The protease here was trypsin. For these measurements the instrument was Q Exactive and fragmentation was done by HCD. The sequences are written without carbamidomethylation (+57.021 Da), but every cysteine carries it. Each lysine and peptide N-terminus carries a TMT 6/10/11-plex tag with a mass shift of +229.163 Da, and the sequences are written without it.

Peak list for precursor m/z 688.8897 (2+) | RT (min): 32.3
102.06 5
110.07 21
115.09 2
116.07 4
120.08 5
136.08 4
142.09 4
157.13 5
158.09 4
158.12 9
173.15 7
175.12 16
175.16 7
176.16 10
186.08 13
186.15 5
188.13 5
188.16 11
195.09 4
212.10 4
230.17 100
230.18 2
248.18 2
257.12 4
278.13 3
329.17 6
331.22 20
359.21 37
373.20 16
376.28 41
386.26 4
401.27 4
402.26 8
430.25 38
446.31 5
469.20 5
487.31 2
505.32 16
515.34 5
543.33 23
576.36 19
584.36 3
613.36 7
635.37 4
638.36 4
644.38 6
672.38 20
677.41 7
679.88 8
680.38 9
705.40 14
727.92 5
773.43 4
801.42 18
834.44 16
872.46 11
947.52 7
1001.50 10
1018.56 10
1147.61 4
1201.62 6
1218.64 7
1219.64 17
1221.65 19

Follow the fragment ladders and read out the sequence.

From precursor m/z 688.8897 and charge 2+, the neutral mass comes to 1375.765 Da.

y ions, from the C-terminus, starting at water plus a proton (19.018):
y1 376.28: +357.26 = K(+229.16)
y2 505.32: +129.04 = E
y3 576.36: +71.04 = A
y4 705.40: +129.04 = E
y5 834.44: +129.04 = E
y6 947.52: +113.08 = L/I
y7 1018.56: +71.04 = A
What is left from the last y ion to MH+: 358.21 = E with the terminal +229.16

b series | from N-terminus | start H+ (1.007):
b1 359.21: +358.20 = E with the terminal +229.16
b2 430.25: +71.04 = A
b3 543.33: +113.08 = L/I
b4 672.38: +129.05 = E
b5 801.42: +129.04 = E
b6 872.46: +71.04 = A
b7 1001.50: +129.04 = E
Gap from the last b ion to MH+ - H2O: 357.26 = K(+229.16)

Answer: the peptide is EALEEAEK, with calculated mass 1375.760 Da. The masses do not tell L from I, so that choice is not read from the ladders.

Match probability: 99%
Identified fragments: E immonium 102.06, tag ion 230.17, a1 331.22, b1 359.21, y1 376.28, a2 402.26, b2 430.25, y2-H2O 487.31, y2 505.32, a3 515.34, b3 543.33, y3 576.36, a4 644.38, b4 672.38, prec-H2O++ 679.88, prec-H2O++ 13C 680.38, y4 705.40, b5 801.42, y5 834.44, b6 872.46, y6 947.52, b7 1001.50, y7 1018.56